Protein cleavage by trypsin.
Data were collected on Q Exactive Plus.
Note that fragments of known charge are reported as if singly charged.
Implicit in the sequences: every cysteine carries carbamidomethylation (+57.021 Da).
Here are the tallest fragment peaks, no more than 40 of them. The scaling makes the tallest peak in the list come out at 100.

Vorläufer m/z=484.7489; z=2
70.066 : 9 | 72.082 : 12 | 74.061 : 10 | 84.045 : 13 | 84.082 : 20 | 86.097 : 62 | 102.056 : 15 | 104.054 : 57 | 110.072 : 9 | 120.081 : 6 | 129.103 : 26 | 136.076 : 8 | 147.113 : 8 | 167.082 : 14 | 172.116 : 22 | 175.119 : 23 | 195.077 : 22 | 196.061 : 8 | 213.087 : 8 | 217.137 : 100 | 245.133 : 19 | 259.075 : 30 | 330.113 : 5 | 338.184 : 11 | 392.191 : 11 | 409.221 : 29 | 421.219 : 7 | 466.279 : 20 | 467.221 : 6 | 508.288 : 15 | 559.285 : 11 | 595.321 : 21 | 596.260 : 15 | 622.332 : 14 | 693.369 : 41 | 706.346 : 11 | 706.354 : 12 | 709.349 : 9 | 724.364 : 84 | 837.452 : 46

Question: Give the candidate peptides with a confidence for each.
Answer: MLEEYRK, 99%

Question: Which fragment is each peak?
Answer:
| m/z | ion |
|---|---|
| 147.113 | y1+ +K |
| 466.279 | y3+ +YR |
| 595.321 | y4+ +E |
| 724.364 | y5+ +E |
| 837.452 | y6+ +L |
| 245.133 | b2+ +ML |
| 129.103 | y1-H2O+ |
| 706.354 | y5-H2O+ |
| 217.137 | a2+ |
| 84.045 | imm(E-H2O) |
| 84.082 | imm(K-NH3) |
| 86.097 | imm(L/I) |
| 102.056 | imm(E) |
| 104.054 | imm(M) |
| 136.076 | imm(Y) |